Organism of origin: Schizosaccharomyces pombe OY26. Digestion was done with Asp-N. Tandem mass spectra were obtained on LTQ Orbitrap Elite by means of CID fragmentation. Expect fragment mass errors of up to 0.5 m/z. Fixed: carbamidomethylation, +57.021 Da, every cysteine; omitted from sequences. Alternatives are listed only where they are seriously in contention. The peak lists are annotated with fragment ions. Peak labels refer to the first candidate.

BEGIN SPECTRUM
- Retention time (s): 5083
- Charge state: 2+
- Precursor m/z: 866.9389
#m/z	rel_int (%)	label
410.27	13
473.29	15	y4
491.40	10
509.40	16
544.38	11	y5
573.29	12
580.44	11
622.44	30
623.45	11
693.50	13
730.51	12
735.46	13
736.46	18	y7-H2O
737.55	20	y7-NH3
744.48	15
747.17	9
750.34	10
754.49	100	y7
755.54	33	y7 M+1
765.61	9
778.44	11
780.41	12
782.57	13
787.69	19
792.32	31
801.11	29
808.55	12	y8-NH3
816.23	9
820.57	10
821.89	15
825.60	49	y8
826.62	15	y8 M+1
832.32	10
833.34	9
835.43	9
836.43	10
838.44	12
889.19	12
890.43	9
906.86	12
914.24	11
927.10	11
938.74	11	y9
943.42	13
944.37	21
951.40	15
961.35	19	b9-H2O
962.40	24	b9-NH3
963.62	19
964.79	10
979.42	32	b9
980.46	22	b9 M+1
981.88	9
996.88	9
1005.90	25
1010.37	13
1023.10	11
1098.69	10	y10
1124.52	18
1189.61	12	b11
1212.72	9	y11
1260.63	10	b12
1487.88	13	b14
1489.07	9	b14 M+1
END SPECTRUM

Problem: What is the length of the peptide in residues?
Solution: It has 16 residues.

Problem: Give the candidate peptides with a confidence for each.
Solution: ASCTTNCLAPLAKVIN
Estimated confidence: 99%

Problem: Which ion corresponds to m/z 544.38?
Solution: m/z 544.38: y5, the last 5 residues (AKVIN), charge 1+.

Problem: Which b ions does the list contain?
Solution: b9, b11, b12 and b14.

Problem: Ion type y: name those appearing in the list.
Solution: y4, y5, y7, y8, y9, y10 and y11.